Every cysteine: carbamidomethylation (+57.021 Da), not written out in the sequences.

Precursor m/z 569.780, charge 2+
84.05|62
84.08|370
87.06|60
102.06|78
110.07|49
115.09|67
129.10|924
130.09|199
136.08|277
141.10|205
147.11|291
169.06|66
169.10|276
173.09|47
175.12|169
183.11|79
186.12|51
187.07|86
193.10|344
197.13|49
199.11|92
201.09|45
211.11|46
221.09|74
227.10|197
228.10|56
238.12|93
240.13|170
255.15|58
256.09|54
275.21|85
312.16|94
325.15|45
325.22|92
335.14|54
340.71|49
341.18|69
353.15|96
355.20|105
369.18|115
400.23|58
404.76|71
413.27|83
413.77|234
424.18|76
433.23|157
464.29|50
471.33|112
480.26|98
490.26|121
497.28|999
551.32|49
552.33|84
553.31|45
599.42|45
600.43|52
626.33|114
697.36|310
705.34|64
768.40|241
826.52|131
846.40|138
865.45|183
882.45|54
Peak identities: y1 +R = 175.12 | y3 +PQ = 400.23 | y4 +P = 497.28 | y5 +E = 626.33 | y6 +A = 697.36 | y7 +A = 768.40 | y8 +P = 865.45 | y8^2 = 433.23 | b2 +EG = 187.07 | y4-NH3 = 480.26 | b2-H2O = 169.06 | b3-H2O = 256.09 | b4-H2O = 353.15 | b5-H2O = 424.18 | a1 = 102.06 | internal-PAA = 240.13 | internal-PAAE = 369.18 | Imm-E-H2O = 84.05
ID: EGSPAAEPPQR [99%]
Theoretical neutral mass: 1137.5415 Da
Intensity explained: 35%
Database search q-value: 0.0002
Organism: Felis catus
Order not fixed by the main ion series: E1-G2, P9-Q10

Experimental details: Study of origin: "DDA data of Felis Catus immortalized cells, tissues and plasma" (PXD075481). Sample species: Felis catus. The sample: material: brain tissue; health: healthy. Digestion protease: trypsin. Fragment spectra were generated by HCD and measured on Q Exactive HF.